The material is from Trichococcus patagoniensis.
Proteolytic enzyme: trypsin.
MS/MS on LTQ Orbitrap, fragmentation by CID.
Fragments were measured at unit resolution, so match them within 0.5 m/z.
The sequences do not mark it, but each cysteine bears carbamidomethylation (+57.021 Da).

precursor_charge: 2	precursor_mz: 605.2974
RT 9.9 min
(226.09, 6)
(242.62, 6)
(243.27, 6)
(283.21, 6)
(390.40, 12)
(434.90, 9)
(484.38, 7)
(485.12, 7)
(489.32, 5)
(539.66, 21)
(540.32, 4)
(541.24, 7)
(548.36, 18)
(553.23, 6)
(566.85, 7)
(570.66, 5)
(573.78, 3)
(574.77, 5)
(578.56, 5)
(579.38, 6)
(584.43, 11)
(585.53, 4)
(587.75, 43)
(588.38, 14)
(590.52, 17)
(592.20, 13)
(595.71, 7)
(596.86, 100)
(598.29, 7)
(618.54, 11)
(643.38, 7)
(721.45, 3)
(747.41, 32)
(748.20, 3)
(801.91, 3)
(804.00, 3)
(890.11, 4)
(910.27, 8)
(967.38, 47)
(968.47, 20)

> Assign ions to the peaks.
  390.40 y3
  489.32 y4
  618.54 y5
  747.41 y6
  967.38 y8
  484.38 y8(2+)
  548.36 y9(2+)
  243.27 b2
  592.20 b5
  721.45 b6
  226.09 b2-NH3
  283.21 b3-NH3
  968.47 y8 13C

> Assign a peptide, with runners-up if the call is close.
NQGYEEVSKR
Probability correct: 99%

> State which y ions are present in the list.
y3, y4, y5, y6, y8 and y9.

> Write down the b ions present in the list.
b2, b5 and b6.

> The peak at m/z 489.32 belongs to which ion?
The ion y4 gives the peak at m/z 489.32; it corresponds to the last 4 residues (VSKR), charge 1+.

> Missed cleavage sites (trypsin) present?
The peptide has 1, after K9.